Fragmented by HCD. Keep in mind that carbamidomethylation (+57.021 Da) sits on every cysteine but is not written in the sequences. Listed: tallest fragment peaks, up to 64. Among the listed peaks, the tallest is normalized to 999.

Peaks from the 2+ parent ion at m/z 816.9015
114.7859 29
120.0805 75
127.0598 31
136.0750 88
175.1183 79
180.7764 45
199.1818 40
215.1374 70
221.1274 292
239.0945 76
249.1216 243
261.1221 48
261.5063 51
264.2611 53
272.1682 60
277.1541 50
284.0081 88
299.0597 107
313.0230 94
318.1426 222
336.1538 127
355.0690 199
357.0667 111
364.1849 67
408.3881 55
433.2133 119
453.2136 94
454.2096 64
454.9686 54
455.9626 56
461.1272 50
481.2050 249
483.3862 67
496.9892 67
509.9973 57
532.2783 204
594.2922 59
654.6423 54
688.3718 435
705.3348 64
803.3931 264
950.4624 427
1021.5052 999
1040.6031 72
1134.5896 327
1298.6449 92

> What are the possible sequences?
TFSYIAFDGVVGSGGR
Confidence: 99%

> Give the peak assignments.
- Imm-F, 120.0805
- Imm-Y, 136.0750
- y1, 175.1183
- a2, 221.1274
- b2, 249.1216
- internal YI, 277.1541
- b3-H2O, 318.1426
- b3, 336.1538
- internal SYI, 364.1849
- y5, 433.2133
- b4-H2O, 481.2050
- y6, 532.2783
- b5-H2O, 594.2922
- y8, 688.3718
- y9, 803.3931
- y10, 950.4624
- y11, 1021.5052
- y12, 1134.5896

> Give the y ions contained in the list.
y1, y5, y6, y8, y9, y10, y11 and y12.

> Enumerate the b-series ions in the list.
b2 and b3.

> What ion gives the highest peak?
m/z 1021.5052 is identified as y11, representing the last 11 residues (AFDGVVGSGGR), charge 1+.

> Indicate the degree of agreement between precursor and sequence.
We calculate m/z 816.9045, so the error is -3.6 ppm.